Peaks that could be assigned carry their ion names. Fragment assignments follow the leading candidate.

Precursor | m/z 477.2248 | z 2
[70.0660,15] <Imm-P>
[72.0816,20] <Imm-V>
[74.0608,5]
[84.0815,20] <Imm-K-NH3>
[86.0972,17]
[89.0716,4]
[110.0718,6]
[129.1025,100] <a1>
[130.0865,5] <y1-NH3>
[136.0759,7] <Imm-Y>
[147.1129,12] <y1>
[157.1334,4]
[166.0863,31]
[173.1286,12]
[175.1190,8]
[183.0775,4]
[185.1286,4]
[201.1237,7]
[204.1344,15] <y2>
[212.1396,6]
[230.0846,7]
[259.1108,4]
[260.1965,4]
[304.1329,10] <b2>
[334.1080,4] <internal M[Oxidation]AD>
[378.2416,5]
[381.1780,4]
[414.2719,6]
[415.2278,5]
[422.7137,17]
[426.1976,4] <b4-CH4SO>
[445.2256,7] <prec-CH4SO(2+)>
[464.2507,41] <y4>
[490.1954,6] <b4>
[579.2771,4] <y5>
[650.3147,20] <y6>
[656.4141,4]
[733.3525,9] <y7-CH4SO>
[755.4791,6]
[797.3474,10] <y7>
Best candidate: [Carbamidomethyl]-VM[Oxidation]ADPYGK
P(correct): 85%
Other contenders: other (15%)
Modifications: carbamidomethylation on the N-terminus and oxidation on M2
Formula: C41H64N10O14S
Calculated mass: 952.4324 Da
Cleavages seen: 6 of 7
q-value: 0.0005
Residues whose order the peaks leave open: P5-Y6

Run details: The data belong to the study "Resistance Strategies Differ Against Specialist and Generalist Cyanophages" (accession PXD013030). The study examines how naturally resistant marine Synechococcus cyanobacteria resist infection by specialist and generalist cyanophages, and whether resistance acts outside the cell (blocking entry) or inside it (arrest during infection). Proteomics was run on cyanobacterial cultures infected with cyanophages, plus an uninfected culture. Peptides were produced with trypsin as the protease. Peptides were fragmented with HCD and the spectra were recorded on Q Exactive.